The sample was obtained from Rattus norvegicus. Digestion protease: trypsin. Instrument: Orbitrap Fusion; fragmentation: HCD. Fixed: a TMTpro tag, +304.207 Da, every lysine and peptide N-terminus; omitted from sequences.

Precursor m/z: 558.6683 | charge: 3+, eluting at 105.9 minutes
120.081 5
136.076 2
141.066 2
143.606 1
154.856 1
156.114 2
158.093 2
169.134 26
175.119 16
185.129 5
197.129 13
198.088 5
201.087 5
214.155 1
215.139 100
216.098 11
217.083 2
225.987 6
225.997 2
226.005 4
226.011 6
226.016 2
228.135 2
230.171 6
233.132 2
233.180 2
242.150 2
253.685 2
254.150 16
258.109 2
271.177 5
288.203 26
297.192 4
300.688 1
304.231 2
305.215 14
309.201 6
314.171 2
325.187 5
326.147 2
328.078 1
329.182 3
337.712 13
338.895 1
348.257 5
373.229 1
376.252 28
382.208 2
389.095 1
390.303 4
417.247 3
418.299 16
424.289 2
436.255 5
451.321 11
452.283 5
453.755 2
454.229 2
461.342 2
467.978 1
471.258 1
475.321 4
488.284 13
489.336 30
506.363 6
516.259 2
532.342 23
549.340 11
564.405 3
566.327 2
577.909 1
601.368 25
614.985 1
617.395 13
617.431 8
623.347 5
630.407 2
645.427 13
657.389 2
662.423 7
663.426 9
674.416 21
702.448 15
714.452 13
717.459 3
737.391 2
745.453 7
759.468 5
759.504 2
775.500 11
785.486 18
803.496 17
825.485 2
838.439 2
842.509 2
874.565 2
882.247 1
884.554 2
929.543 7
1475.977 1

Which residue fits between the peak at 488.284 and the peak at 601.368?
The spacing comes out at 113.084. That corresponds to leucine or isoleucine (L/I), residue mass 113.084.

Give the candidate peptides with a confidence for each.
ALQGASQIIAEIR [99%]

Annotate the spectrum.
y1-NH3 at 158.09, y1 at 175.12, int. GAS-H2O at 198.09, int. GAS at 216.10, y2-NH3 at 271.18, y2 at 288.20, intact tag at 305.22, int. IAE at 314.17, int. SQI at 329.18, a1 at 348.26, b1 at 376.25, y3 at 417.25, a2 at 461.34, y4-NH3 at 471.26, y4 at 488.28, b2 at 489.34, y5 at 601.37, b3 at 617.40, b4-NH3 at 657.39, b4 at 674.42, y6 at 714.45, a5 at 717.46, b5 at 745.45, y7-NH3 at 825.49, y7 at 842.51, y8 at 929.54

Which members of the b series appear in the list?
b1, b2, b3, b4 and b5.